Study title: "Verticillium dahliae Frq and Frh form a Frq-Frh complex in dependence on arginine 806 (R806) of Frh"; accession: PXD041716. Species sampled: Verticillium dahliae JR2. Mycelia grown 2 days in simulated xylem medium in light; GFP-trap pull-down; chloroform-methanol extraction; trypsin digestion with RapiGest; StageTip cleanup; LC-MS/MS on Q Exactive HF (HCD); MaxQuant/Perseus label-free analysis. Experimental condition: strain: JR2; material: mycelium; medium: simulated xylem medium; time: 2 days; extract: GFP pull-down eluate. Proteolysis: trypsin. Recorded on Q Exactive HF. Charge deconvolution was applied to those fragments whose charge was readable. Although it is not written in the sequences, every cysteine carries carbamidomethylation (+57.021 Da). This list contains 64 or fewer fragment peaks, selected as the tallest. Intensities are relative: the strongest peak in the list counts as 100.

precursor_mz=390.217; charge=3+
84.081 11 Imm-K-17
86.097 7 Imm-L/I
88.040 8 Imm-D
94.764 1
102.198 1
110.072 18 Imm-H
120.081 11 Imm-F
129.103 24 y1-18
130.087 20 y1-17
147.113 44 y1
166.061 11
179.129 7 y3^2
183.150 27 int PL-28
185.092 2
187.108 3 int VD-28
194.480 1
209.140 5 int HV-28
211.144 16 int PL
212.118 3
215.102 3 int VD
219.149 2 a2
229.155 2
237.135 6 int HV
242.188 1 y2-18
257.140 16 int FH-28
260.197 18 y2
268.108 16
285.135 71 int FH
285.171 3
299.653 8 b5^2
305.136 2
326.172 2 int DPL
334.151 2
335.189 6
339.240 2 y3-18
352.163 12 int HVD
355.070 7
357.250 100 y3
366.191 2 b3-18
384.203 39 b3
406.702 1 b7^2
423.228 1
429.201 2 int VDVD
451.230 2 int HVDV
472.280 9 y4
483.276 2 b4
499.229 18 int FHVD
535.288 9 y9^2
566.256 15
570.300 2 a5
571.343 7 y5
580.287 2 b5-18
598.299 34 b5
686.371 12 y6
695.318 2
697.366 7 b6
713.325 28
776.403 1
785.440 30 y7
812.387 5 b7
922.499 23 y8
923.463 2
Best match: VFHVDVDPLK
P(correct): 99%
Calculated mass: 1167.6288 Da | Explained intensity: 86% | Cleavages seen: 9 of 9 | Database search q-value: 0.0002 | From protein: Uncharacterized protein (BJF96_g3216, A0A2J8F4F9) | Location: 271-280 | Observed mass: 1167.629 Da | Order not shown by the fragments: none